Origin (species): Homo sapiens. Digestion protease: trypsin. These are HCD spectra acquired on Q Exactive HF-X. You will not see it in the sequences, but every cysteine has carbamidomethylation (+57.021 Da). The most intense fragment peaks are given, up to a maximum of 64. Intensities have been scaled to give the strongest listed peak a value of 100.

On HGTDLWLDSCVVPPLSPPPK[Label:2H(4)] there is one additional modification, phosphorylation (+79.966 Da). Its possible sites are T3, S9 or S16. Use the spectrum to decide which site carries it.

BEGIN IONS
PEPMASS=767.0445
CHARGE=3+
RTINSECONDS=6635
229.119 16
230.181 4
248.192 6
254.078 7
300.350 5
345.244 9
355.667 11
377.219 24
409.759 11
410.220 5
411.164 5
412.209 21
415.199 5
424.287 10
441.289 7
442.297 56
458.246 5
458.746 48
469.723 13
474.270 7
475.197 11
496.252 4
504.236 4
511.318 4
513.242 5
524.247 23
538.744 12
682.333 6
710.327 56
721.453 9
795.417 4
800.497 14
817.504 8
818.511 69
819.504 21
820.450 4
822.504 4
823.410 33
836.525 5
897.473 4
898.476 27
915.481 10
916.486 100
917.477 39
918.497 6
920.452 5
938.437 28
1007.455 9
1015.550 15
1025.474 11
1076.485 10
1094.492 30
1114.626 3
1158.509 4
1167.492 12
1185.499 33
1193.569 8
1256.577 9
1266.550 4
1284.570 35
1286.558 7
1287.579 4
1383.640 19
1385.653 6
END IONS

On the basis of y8++ at 458.746, y8 at 916.486 and b11 at 1284.570, the site that fits is S16, not S9. The evidence from y8++ at 458.746, b6 at 710.327 and y8 at 916.486 fits S16 and not T3. The position is S16, as in HGTDLWLDSCVVPPLS[Phospho]PPPK[Label:2H(4)].

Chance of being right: 99%
What each peak is:
- y8, 916.486
- y8-H3PO4, 818.511
- b6, 710.327
- y4, 442.297
- y8++, 458.746
- b11, 1284.570
- b7, 823.410
- b10, 1185.499
- b8, 938.437
- y8-H2O, 898.476
- b5, 524.247
- b7++, 412.209
- b12, 1383.640
- int DL, 229.119
- y9, 1015.550
- b8++, 469.723
- b10-H2O, 1167.492
- y8-H3PO4++, 409.759
- b6++, 355.667
- b9, 1025.474
- int PPLS[Phospho], 475.197
- y4-H2O, 424.287
- a11, 1256.577
- y7-H3PO4, 721.453
- b9-H2O, 1007.455
- y3, 345.244
- y2, 248.192
- a6, 682.333
- y7++, 410.220
- b9++, 513.242
- b4, 411.164
- int DLW, 415.199
- a7, 795.417
- b11-H2O, 1266.550
- y2-H2O, 230.181
- b9-H2O++, 504.236
- y5-H3PO4, 511.318
- a5, 496.252
- y10, 1114.626